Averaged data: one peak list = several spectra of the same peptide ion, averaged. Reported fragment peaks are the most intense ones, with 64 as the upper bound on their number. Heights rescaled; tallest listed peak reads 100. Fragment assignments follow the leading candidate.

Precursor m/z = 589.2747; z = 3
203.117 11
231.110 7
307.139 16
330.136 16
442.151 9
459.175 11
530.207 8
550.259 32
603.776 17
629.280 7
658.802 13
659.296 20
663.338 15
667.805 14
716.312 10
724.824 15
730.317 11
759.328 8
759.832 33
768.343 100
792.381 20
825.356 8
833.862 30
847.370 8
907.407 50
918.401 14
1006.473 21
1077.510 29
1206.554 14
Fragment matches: 307.139 (y2) | 550.259 (y4) | 663.338 (y5) | 792.381 (y6) | 907.407 (y7) | 1006.473 (y8) | 1077.510 (y9) | 1206.554 (y10) | 603.776 (y10(2+)) | 667.805 (y11(2+)) | 724.824 (y12(2+)) | 768.343 (y13(2+)) | 833.862 (y14(2+)) | 231.110 (b2) | 658.802 (y11-H2O(2+)) | 659.296 (y11-NH3(2+)) | 716.312 (y12-NH3(2+)) | 759.328 (y13-H2O(2+)) | 759.832 (y13-NH3(2+)) | 825.356 (y14-NH3(2+)) | 203.117 (a2) | 330.136 (int SNQ) | 459.175 (int SNQE)
Peptide call: VMSNQEAVDEIKDC[Carbamidomethyl]K, 99%
Molecular formula: C71H120N20O28S2
Calculated mass: 1764.8022 Da
Intensity explained: 90%
Bond coverage: 12 of 14
Order not fixed by the main ion series: K12-D13, C14-K15

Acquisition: The biological material was derived from Zea mays. Fragmentation mode: CID.